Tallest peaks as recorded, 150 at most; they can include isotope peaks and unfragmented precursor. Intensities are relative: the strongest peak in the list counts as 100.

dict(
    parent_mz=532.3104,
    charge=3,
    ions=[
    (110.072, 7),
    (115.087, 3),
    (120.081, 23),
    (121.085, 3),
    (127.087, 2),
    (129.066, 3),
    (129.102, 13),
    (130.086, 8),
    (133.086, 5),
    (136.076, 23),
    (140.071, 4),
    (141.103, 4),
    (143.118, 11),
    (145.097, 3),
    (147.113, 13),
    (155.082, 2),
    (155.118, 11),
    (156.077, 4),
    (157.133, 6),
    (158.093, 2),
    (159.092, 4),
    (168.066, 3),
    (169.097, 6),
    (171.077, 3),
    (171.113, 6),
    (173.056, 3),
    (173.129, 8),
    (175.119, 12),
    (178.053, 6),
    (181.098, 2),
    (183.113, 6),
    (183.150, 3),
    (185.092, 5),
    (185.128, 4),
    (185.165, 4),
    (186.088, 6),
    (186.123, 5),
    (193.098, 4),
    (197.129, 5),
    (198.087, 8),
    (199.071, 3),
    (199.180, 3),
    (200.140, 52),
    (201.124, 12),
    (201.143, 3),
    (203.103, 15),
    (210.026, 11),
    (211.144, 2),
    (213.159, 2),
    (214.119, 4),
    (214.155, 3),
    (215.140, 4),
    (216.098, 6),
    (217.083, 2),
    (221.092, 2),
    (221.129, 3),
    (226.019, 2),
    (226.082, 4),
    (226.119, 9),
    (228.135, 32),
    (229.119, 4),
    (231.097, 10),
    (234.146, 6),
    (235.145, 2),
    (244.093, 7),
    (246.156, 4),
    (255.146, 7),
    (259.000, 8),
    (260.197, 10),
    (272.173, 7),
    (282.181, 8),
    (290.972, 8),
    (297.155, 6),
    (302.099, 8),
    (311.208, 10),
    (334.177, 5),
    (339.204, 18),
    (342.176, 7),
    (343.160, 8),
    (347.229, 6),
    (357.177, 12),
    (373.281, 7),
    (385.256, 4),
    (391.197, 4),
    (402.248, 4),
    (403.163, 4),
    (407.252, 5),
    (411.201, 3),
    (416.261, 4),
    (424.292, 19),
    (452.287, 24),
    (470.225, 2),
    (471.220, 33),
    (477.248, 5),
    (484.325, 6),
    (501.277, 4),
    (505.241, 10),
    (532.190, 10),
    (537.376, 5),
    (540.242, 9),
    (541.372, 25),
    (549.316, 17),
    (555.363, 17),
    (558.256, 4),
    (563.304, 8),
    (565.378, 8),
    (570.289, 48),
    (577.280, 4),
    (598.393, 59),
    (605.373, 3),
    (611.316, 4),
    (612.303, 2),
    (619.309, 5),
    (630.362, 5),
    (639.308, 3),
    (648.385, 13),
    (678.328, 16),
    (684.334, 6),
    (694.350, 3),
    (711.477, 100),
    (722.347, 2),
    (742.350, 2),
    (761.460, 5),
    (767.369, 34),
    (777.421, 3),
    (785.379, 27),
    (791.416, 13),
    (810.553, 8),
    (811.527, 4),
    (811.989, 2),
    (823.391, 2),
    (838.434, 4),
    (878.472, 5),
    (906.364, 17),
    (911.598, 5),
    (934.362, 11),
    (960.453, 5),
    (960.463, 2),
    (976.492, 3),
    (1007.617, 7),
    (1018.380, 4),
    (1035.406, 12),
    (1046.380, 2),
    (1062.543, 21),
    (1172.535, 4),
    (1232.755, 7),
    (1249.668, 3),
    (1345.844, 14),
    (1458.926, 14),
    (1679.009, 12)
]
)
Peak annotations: 147.113 y1 | 260.197 y2 | 373.281 y3 | 541.372 y5 | 598.393 y6 | 711.477 y7 | 810.553 y8 | 911.598 y9 | 129.066 b1 | 228.135 b2 | 357.177 b3 | 471.220 b4 | 570.289 b5 | 684.334 b6 | 785.379 b7 | 129.102 y1-18 | 130.086 y1-17 | 1007.617 y10-18 | 767.369 b7-18 | 200.140 a2 | 127.087 internal-GP-28 | 141.103 internal-PA-28 | 143.118 internal-IG-28 | 155.082 internal-GP | 157.133 internal-AL-28 | 169.097 internal-PA | 171.113 internal-IG | 173.129 internal-TV-28 | 183.113 internal-TV-18 | 185.128 internal-AL | 185.165 internal-VI-28 | 186.123 internal-NV-28 | 198.087 internal-NT-18 | 201.124 internal-TV | 213.159 internal-VI | 214.119 internal-NV | 216.098 internal-NT | 226.082 internal-EN-18 | 226.119 internal-GPA | 229.119 internal-VE | 244.093 internal-EN | 282.181 internal-PAL | 339.204 internal-IGPA | 343.160 internal-VEN | 201.143 a2 13C
Likeliest peptide: (cam)-AVENVNTVIGPALIK (likely)

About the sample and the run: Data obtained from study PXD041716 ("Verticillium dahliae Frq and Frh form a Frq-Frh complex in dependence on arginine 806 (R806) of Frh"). Sample source (organism): Verticillium dahliae JR2. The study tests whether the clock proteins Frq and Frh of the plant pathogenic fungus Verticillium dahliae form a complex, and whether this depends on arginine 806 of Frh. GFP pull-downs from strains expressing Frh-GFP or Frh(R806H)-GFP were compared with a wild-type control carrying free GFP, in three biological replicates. Proteins were cut into peptides with trypsin. The spectra were recorded on Q Exactive HF. Multiply charged fragments may be listed at their singly charged m/z, since the data were charge-deconvoluted.